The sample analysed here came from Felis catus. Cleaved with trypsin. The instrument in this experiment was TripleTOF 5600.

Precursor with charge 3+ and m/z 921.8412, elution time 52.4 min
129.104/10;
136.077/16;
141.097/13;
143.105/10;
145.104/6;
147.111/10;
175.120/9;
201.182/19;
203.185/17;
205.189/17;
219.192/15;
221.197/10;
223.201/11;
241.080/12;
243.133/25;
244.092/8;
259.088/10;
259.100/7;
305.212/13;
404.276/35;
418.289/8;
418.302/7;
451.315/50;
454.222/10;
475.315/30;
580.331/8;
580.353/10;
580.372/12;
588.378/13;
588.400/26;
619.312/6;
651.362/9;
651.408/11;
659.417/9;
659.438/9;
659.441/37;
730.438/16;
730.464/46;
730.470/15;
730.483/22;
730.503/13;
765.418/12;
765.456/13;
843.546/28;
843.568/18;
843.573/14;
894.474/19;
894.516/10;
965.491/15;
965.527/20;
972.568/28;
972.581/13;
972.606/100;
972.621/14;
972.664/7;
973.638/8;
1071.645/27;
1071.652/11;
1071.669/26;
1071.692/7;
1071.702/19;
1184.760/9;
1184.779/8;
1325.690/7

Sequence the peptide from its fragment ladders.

Charge 3+ and m/z 921.8412 put the neutral mass of the precursor at 2762.502 Da.

Series: y; read from: C-terminus; start: water plus a proton (19.018):
y1 451.315: +432.297 = K(+304.21)
y2 580.353: +129.038 = E
y3 651.408: +71.055 = A
y4 765.456: +114.048 = N
y6 965.527: +200.071 = a mass that would fit A + E
What is left from the last y ion to MH+: 1797.98 = a stretch of undetermined residues

Start at 1.007 (a proton) and follow the b series from the N-terminus:
b1 404.276: +403.269 = V with the terminal +304.21
b2 475.315: +71.039 = A
b3 588.400: +113.085 = L/I
b4 659.438: +71.038 = A
b5 730.483: +71.045 = A
b6 843.568: +113.085 = L/I
b7 972.606: +129.038 = E
b8 1071.669: +99.063 = V
b9 1184.760: +113.091 = L/I

Given the precursor mass, the b ion at 1184.760 and the y ion at 965.527 break bonds that are 614.23 apart: a stretch of undetermined residues

Sequence with mass gaps: (itraq8)-VALAALEVL<614.23><200.071>NAEK(itraq8). I and L are not distinguished.

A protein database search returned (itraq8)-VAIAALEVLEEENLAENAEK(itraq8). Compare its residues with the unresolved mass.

614.23 = EEENL (calculated 614.255)
200.071 = AE (calculated 200.080)
Whole peptide: calculated 2762.516 Da, measured 2762.502.

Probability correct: 99%
Explained peaks:
305.212,cleaved tag
404.276,b(1)
451.315,y(1)
475.315,b(2)
580.353,y(2)
588.400,b(3)
651.408,y(3)
659.438,b(4)
730.483,b(5)
765.456,y(4)
843.568,b(6)
894.474,y(5)
965.527,y(6)
972.606,b(7)
1071.669,b(8)
1184.760,b(9)